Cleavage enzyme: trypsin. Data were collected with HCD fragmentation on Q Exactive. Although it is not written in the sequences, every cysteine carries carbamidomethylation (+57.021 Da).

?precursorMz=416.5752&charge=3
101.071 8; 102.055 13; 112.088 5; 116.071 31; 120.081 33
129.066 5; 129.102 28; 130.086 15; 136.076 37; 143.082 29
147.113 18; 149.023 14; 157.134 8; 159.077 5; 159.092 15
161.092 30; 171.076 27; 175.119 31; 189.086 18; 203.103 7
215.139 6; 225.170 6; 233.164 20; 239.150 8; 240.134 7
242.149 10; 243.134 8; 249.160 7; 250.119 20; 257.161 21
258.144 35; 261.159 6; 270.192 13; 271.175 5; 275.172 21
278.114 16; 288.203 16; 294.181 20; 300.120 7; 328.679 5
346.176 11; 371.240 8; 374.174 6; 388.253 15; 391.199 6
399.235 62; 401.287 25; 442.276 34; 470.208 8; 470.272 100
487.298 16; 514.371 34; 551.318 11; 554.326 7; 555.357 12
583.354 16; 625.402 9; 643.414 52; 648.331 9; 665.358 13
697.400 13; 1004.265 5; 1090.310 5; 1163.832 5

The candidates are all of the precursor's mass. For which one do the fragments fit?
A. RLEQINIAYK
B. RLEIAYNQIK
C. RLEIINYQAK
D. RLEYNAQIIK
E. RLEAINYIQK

Select E (RLEAINYIQK). Ion types: b and y; matched: 3 for A, 6 for B, 4 for C, 3 for D and 10 for E.

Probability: 99%
Assigned peaks: 101.07 immonium Q, 102.06 immonium E, 112.09 immonium R-NH3, 129.10 y1-H2O, 130.09 y1-NH3, 136.08 immonium Y, 147.11 y1, 257.16 y2-H2O, 258.14 y2-NH3, 270.19 b2, 275.17 y2, 371.24 a3, 388.25 y3, 391.20 internal INY, 399.24 b3, 442.28 a4, 470.27 b4, 551.32 y4, 555.36 a5, 583.35 b5, 648.33 y5-NH3, 665.36 y5, 697.40 b6